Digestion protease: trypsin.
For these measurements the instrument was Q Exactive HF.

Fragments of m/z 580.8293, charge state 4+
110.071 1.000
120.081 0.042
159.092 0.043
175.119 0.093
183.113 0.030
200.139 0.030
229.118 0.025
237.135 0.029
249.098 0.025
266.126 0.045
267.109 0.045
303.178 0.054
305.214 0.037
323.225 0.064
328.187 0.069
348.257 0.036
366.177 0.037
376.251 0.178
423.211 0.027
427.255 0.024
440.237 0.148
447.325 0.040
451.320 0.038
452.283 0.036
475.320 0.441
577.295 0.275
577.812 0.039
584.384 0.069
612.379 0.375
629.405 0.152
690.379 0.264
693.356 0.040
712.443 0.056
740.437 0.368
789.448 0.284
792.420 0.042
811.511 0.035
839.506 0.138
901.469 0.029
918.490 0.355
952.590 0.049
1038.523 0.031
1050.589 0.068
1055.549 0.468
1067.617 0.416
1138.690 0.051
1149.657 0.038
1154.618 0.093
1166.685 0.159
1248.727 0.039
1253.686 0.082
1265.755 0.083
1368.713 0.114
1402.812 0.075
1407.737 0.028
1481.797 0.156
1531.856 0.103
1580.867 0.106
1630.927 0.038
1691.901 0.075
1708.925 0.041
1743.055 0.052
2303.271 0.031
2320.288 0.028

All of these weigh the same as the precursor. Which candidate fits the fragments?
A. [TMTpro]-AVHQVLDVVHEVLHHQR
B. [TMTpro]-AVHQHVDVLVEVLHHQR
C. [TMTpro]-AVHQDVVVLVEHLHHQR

A: [TMTpro]-AVHQVLDVVHEVLHHQR. Compare the matched b and y ions: 27 for A, 16 for B and 14 for C.

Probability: 99%
Fragment assignments: 110.071 [imm(H)], 175.119 [y1], 229.118 [int. LD], 237.135 [int. VH], 249.098 [int. HE-H2O], 266.126 [int. HQ], 267.109 [int. HE], 303.178 [y2], 305.214 [tag ion], 328.187 [int. VLD], 348.257 [a1], 366.177 [int. VHE], 376.251 [b1], 423.211 [y3-NH3], 427.255 [int. VLDV], 440.237 [y3], 447.325 [a2], 475.320 [b2], 577.295 [y4], 577.812 [y9++], 584.384 [a3], 612.379 [b3], 690.379 [y5], 712.443 [a4], 740.437 [b4], 789.448 [y6], 811.511 [a5], 839.506 [b5], 901.469 [y7-NH3], 918.490 [y7], 952.590 [b6], 1038.523 [y8-NH3], 1050.589 [b7-NH3], 1055.549 [y8], 1067.617 [b7], 1138.690 [a8], 1149.657 [b8-NH3], 1154.618 [y9], 1166.685 [b8], 1248.727 [b9-NH3], 1253.686 [y10], 1265.755 [b9], 1368.713 [y11], 1402.812 [b10], 1481.797 [y12], 1531.856 [b11], 1580.867 [y13], 1630.927 [b12], 1691.901 [y14-NH3], 1708.925 [y14], 2320.288 [parent]